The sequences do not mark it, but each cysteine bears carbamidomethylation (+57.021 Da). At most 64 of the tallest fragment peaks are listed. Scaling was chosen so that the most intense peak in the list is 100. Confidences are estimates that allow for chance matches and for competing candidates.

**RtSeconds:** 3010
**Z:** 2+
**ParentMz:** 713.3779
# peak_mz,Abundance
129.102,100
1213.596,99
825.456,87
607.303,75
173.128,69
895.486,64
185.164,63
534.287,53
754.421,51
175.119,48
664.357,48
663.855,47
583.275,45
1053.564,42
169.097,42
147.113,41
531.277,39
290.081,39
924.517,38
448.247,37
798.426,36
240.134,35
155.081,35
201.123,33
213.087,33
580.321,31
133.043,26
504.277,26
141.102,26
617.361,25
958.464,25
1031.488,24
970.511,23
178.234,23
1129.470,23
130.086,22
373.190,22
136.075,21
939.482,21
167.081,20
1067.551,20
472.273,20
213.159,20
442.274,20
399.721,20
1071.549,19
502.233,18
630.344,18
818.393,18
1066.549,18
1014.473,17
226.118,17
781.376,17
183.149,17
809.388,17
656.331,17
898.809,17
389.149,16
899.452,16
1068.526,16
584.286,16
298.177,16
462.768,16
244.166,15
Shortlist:
1. VICEVAHITLDR: confident, 99%
Modifications: only the fixed ones
Calculated monoisotopic mass: 1424.7446 Da
Precursor error: -2.3 ppm
Matched intensity: 33%
Bonds covered: 8 of 11
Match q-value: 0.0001
Precursor neutral mass: 1424.741 Da
Residues whose order the peaks leave open: V1-I2, T9-D11
Peak labels:
133.043  Imm-C(cam)
175.119  y1
185.164  a2
213.159  b2
373.190  b3
389.149  int(CEV)
462.768  y8++
502.233  b4
504.277  y4
607.303  y10++
617.361  y5
754.421  y6
809.388  b7
825.456  y7
924.517  y8
1053.564  y9
1213.596  y10

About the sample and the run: Sample organism: Mus musculus. Mice were injected in the cortex or striatum with mouse alpha-synuclein preformed fibrils (PFFs) or monomeric alpha-synuclein as control to model early synucleinopathy. Phosphoproteomics of sensorimotor cortex homogenates 3 months post-injection compares PFF- versus monomer-injected animals for each injection site. The enzyme used for digestion was trypsin. Which instrument and fragmentation? Orbitrap Fusion Lumos and HCD.